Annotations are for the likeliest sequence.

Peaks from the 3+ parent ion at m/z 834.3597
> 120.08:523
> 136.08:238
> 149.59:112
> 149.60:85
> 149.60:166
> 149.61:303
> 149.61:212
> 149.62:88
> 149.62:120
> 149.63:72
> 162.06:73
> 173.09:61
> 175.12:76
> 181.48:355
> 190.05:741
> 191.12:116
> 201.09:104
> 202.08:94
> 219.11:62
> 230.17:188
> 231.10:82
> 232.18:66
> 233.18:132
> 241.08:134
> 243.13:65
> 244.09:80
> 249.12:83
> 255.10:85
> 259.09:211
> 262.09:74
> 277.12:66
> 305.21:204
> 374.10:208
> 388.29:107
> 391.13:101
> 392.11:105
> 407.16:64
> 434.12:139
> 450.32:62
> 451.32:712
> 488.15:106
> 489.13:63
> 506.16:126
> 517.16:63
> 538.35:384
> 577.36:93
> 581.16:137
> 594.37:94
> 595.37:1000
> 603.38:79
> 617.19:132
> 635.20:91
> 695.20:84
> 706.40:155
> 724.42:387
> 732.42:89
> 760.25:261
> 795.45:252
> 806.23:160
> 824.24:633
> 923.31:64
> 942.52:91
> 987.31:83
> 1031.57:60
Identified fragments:
mz,ion
120.08,imm F
136.08,imm Y
162.06,a1
173.09,AE-CO internal
190.05,b1
191.12,FA-CO internal
201.09,AE internal
202.08,SN internal
219.11,FA internal
231.10,EE-CO internal
241.08,EE-H2O internal
243.13,IE internal
244.09,NE internal
249.12,EF-CO internal
255.10,b2-CH4SO
259.09,EE internal
262.09,M(ox)N internal
277.12,EF internal
305.21,tag ion
374.10,EDM(ox)-H2O internal
391.13,M(ox)NE internal
392.11,EDM(ox) internal
407.16,NEY internal
434.12,b3
451.32,y1
506.16,EDM(ox)N internal
517.16,b4-CH4SO
538.35,y2
577.36,y3-H2O
581.16,b4
595.37,y3
695.20,b5
706.40,y4-H2O
724.42,y4
760.25,b6-CH4SO
795.45,y5
806.23,b6-H2O
824.24,b6
923.31,b7-CH4SO
942.52,y6
987.31,b7
First choice: (ac)-M(ox)EDM(ox)NEYSNIEEFAEGSK(tmtpro) - 99%
Modifications: acetylation on the N-terminus, oxidation on M1, oxidation on M4 and a TMTpro tag on K18
Molecular formula: C98[13C]7H158N22[15N]2O42S2
Calculated mass: 2500.0582 Da
Precursor error: -0.4 ppm
Order not fixed by the main ion series: E2-D3, S8-E12

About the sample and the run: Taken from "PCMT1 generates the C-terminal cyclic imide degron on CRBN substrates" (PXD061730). The study covers Homo sapiens and Mus musculus. Recorded for this sample: run type: fraction series; material: hippocampus; tmt channels: wild type and Crbn knockout mice (4 each); fraction: 7. Proteins were proteolysed with trypsin. The spectra come from Orbitrap Eclipse, and fragmentation was by HCD.